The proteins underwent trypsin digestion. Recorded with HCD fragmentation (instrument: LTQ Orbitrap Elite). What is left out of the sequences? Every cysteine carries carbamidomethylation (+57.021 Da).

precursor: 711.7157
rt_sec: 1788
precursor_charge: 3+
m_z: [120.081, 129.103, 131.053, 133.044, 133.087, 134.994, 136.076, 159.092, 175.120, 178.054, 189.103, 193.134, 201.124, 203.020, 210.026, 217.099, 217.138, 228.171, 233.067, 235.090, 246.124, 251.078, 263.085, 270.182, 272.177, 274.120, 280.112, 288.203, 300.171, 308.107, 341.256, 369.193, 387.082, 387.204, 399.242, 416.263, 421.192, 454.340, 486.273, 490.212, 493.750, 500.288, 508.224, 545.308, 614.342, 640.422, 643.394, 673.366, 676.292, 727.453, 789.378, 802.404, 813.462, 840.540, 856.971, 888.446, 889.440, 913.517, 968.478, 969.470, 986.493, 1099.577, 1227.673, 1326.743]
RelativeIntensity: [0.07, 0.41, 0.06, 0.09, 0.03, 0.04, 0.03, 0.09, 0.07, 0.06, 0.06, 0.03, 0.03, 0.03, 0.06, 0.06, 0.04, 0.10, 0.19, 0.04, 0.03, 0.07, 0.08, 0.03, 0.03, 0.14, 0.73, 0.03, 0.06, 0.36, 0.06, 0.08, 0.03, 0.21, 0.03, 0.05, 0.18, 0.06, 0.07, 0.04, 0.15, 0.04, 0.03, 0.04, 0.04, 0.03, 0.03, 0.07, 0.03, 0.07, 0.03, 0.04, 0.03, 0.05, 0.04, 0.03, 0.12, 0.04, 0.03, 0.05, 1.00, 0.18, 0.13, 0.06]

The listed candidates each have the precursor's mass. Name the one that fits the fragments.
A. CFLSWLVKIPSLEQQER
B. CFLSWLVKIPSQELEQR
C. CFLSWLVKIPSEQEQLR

C - CFLSWLVKIPSEQEQLR.

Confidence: 99%
Assigned peaks: {"986.493": "y8", "280.112": "a2", "308.107": "b2", "387.204": "int LSW", "1099.577": "y9", "421.192": "b3", "493.750": "y8²⁺", "274.120": "int SW", "1227.673": "y10", "889.440": "y7", "228.171": "int VK", "159.092": "Imm-W", "133.044": "a1", "369.193": "int LSW-H2O", "175.120": "y1", "120.081": "Imm-F", "673.366": "y5", "486.273": "int SWLV", "300.171": "int WL", "341.256": "int LVK", "454.340": "int LVKI", "1326.743": "y11", "416.263": "y3", "969.470": "y8-NH3", "856.971": "y14²⁺", "802.404": "y6", "500.288": "int LSWL", "913.517": "y15²⁺", "614.342": "y10²⁺", "490.212": "b4-H2O", "545.308": "y4", "201.124": "int LS", "968.478": "y8-H2O", "508.224": "b4", "272.177": "int WL-CO", "288.203": "y2", "789.378": "b6-H2O", "888.446": "b7-H2O", "399.242": "int WLV", "246.124": "int SW-CO", "813.462": "y13²⁺", "676.292": "b5-H2O"}